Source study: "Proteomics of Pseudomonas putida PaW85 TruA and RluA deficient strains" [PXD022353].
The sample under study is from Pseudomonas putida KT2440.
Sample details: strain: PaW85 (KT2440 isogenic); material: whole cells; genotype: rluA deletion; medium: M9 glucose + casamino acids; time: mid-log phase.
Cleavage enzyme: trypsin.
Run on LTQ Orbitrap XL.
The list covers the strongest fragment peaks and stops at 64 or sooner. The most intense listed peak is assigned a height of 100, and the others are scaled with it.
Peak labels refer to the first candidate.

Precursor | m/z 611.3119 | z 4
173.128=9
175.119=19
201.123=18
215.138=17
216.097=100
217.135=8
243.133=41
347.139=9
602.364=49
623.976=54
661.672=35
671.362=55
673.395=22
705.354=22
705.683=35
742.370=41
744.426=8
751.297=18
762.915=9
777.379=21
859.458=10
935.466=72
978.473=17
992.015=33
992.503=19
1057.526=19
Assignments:
  175.119 y1+
  602.364 y5+
  673.395 y6+
  744.426 y7+
  859.458 y8+
  762.915 y14++
  935.466 y17++
  623.976 y17+++
  992.015 y18++
  661.672 y18+++
  1057.526 y19++
  705.354 y19+++
  201.123 b2+
  173.128 a2+
  215.138 internal TL
  216.097 internal SQ
  243.133 internal LE
  347.139 internal SQM
  705.683 y19+++ 13C
Match: ISQMISEEHGKTLEDAAGELKR
Confidence: likely
Lower-ranked matches: ISQMISEEHGKTIEDAAGELKR, unlikely